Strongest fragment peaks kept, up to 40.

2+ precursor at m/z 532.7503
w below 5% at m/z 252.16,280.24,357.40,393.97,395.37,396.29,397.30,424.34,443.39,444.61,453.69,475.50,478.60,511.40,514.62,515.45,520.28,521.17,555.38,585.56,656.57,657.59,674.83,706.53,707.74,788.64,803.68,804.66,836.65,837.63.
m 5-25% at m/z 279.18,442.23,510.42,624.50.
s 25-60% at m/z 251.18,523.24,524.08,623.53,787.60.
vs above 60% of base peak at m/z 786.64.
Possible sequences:
* DYYIDTFK	99%
Modified residues: none
Molecular formula: C51H69N9O16
Calculated mass: 1063.4862 Da
Matched intensity: 70%
Cleavages seen: 4 of 7
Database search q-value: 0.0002
Observed mass: 1063.486 Da
Order not fixed by the main ion series: D5-K8
Marked peaks:
251.18 → a_2
279.18 → b_2
393.97 → y_6++
424.34 → b_3-H2O
442.23 → b_3
443.39 → b_3 isotope
475.50 → y_7++
510.42 → y_4
511.40 → y_4 isotope
555.38 → b_4
623.53 → y_5
624.50 → y_5 isotope
786.64 → y_6
787.60 → y_6 isotope

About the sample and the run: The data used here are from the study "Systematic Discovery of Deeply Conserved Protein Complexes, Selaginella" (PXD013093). Organism of origin: Selaginella moellendorffii. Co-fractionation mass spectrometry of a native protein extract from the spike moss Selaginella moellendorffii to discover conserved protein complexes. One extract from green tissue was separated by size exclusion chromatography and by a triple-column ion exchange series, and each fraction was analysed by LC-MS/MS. The protein sample was treated with trypsin for digestion. Acquisition instrument: Orbitrap Fusion Lumos. Fragment m/z values are accurate only to about 0.5.